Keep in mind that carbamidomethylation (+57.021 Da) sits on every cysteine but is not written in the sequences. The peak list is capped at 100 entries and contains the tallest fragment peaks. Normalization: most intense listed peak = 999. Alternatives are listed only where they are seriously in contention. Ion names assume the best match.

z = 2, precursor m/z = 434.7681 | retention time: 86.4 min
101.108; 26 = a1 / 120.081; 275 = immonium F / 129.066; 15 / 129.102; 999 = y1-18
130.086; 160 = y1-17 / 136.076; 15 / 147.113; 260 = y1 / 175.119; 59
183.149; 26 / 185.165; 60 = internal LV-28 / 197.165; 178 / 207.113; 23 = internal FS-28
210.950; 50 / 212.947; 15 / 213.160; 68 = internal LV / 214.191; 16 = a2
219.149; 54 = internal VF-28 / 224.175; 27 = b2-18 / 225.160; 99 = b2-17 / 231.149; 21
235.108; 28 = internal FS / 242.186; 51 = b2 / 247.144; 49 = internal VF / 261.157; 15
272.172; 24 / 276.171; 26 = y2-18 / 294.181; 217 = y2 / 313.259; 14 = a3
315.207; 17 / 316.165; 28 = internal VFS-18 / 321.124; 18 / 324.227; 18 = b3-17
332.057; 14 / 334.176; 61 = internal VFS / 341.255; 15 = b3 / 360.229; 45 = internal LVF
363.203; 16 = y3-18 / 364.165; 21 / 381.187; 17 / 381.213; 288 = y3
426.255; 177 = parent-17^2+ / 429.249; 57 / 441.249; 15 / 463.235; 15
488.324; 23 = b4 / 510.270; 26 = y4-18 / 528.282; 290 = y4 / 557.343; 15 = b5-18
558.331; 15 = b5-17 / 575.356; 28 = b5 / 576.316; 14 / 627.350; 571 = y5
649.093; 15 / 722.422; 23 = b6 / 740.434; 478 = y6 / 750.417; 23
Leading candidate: KLVFSFK
Conf.: 99%
Mods: none; Monoisotopic mass: 867.5218 Da; Precursor mass error: -0.2 ppm; Explained intensity: 88%; Bond coverage: 6 of 6; Neutral mass: 867.522 Da; Stretches of unproven order: none

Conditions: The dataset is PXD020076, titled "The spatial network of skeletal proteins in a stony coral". Taxon: Stylophora pistillata. The sample: material: skeleton (cleaned skeletal powder); treatment: BS3 cross-linking; extract: EDTA-soluble skeletal organic matrix. Proteolysis: trypsin. Analysis was carried out on Q Exactive HF.